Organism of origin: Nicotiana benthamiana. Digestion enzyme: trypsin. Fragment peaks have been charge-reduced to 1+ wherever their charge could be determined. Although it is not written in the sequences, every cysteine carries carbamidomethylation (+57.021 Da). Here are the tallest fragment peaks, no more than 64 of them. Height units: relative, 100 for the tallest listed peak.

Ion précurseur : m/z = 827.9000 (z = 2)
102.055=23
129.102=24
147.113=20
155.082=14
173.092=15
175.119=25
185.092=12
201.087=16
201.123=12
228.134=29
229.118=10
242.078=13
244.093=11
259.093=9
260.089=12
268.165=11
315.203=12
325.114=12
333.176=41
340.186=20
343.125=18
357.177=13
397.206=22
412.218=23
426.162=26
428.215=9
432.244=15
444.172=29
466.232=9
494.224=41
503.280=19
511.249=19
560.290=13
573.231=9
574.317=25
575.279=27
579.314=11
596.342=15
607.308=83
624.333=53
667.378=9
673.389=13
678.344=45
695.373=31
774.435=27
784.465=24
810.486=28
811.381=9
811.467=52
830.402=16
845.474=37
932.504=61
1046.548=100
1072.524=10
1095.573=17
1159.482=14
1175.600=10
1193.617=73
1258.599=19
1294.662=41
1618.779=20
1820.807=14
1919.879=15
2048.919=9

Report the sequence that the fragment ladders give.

Precursor (2+) at m/z 827.9000: neutral mass 1653.785 Da.

y-ion ladder, read starting at the C-terminus, from H2O plus a proton (19.018):
y1 147.113: +128.095 = K
y ion 333.176: +186.063 = a gap that may be W, or A + D, or E + G (this step gives no order)
y ion 432.244: +99.068 = V
y ion 503.280: +71.036 = A
y ion 574.317: +71.037 = A
y ion 673.389: +99.072 = V
y ion 774.435: +101.046 = T
y ion 845.474: +71.039 = A
y ion 932.504: +87.030 = S
y ion 1046.548: +114.044 = N
y ion 1193.617: +147.069 = F
y ion 1294.662: +101.045 = T
The whole peptide (MH+) lies 360.13 above the last y ion, matching a stretch of undetermined residues

The steps fix <360.13>TFNSATVAAV<186.063>K, where a mass stands for residues that they leave open.

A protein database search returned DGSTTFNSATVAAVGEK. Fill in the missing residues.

Gap 360.13 -> DGST (360.128)
Gap 186.063 -> GE (186.064)
The whole peptide comes to 1653.785 Da, against 1653.785 measured.

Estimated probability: 99%
Interpreted peaks: 1046.55 (y11), 1193.62 (y12), 932.50 (y10), 333.18 (y3), 1294.66 (y13), 845.47 (y9), 228.13 (AVG internal), 444.17 (b5-H2O), 774.44 (y8), 574.32 (y6), 129.10 (y1-H2O), 102.06 (Imm-E), 147.11 (y1), 503.28 (y5), 343.13 (b4-H2O), 432.24 (y4), 673.39 (y7), 357.18 (AVGE internal), 242.08 (b3-H2O), 260.09 (b3), 1175.60 (y12-H2O)